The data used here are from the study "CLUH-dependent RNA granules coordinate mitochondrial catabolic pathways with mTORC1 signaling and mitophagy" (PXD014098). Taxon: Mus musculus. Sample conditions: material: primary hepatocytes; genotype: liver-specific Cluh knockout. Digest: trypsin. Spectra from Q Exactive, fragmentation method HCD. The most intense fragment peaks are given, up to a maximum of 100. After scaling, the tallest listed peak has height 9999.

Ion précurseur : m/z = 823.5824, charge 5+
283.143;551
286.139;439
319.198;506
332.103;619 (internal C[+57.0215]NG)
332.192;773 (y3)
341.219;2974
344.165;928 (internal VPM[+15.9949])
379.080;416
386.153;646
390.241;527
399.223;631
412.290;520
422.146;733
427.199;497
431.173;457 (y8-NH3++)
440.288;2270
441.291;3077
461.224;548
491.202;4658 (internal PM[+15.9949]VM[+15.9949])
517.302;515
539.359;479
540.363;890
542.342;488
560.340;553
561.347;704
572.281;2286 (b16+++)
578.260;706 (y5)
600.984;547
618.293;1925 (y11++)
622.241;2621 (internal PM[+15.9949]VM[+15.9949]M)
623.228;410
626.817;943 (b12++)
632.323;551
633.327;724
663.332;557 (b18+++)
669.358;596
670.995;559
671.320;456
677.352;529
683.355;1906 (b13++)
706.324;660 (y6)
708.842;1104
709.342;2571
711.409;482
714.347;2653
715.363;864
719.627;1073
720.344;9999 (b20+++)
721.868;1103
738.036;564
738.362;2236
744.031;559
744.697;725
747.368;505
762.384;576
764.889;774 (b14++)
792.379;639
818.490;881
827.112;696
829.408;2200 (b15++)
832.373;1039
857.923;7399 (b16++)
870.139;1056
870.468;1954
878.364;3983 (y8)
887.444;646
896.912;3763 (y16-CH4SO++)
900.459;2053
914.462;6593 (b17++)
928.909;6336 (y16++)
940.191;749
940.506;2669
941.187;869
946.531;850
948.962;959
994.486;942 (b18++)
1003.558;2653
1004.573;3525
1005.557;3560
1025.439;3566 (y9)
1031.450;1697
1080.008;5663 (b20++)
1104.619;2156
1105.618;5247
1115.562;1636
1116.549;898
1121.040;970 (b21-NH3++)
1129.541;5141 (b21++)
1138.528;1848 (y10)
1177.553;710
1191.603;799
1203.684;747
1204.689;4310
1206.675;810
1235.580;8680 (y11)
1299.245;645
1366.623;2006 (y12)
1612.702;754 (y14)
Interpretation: TRAFITHSGSHGIYEGIC[+57.0215]NGVPM[+15.9949]VM[+15.9949]MPLFGDQMDNAK [leaning]; TRAFITHSGSHGIYEGIC[+57.0215]NGVPM[+15.9949]VMM[+15.9949]PLFGDQMDNAK [doubtful]; TRAFITHSGSHGIYEGIC[+57.0215]NGVPMVM[+15.9949]M[+15.9949]PLFGDQMDNAK [doubtful]
Observed mass: 4112.876 Da